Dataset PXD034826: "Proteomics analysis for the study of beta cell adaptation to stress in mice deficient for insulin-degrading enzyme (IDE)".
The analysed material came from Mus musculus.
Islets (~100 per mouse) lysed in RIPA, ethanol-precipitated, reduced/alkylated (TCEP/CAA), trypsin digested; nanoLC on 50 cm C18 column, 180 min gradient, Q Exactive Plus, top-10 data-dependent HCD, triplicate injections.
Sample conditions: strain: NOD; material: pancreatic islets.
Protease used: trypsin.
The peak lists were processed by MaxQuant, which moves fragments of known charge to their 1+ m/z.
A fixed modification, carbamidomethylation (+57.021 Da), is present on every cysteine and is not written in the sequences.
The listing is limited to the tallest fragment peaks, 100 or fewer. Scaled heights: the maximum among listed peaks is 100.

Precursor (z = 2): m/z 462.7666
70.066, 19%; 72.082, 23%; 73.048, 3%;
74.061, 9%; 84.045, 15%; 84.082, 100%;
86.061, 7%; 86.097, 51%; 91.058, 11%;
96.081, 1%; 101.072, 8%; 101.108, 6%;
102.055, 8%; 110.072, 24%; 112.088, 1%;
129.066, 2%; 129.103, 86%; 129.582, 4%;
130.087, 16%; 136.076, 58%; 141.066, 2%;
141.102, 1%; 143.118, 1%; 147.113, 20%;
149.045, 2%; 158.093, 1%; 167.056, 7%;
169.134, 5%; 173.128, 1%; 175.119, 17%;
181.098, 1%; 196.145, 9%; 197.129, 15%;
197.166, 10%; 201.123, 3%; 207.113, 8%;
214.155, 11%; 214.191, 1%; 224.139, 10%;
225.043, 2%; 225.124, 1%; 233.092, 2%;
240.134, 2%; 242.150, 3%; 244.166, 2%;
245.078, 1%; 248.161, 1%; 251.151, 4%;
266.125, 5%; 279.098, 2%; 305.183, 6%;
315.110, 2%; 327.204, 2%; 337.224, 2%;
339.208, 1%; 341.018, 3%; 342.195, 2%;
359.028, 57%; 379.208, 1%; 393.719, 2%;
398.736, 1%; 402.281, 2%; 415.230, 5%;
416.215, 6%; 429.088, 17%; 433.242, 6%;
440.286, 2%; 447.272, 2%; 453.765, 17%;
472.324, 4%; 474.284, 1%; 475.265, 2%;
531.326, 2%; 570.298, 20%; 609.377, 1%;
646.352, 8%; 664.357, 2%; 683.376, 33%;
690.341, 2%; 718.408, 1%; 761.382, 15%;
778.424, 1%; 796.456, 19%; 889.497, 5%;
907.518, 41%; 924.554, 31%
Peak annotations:
84.082: immonium K-NH3
129.103: y_1-H2O
86.097: immonium L/I
683.376: y_6
110.072: immonium H
570.298: y_5
147.113: y_1
796.456: y_7
453.765: prec-H2O^2
130.087: y_1-NH3
761.382: b_7-NH3
84.045: immonium Q-NH3
214.155: a_2
224.139: b_2-H2O
74.061: immonium T
101.072: a_1
433.242: y_4
305.183: y_3
416.215: y_4-NH3
101.108: immonium K
415.230: y_4-H2O
242.150: b_2
475.265: b_4-NH3
342.195: y_6^2
337.224: b_3-H2O
474.284: b_4-H2O
225.124: b_2-NH3
398.736: y_7^2
248.161: y_2
379.208: internal IHQ
778.424: b_7
Suggested sequence: QLIHQGTK
Probability: 0.99
Modifications: none; Molecular formula: C40H69N13O12; Calculated mass: 923.5189 Da; Precursor error: -0.2 ppm; Cleavages seen: 7 of 7; Protein match: Glucose-6-phosphate isomerase (Gpi, P06745); Protein's organism: Mus musculus; Observed mass: 923.519 Da; Cleavage: one end was not made by the enzyme; Order not shown by the fragments: none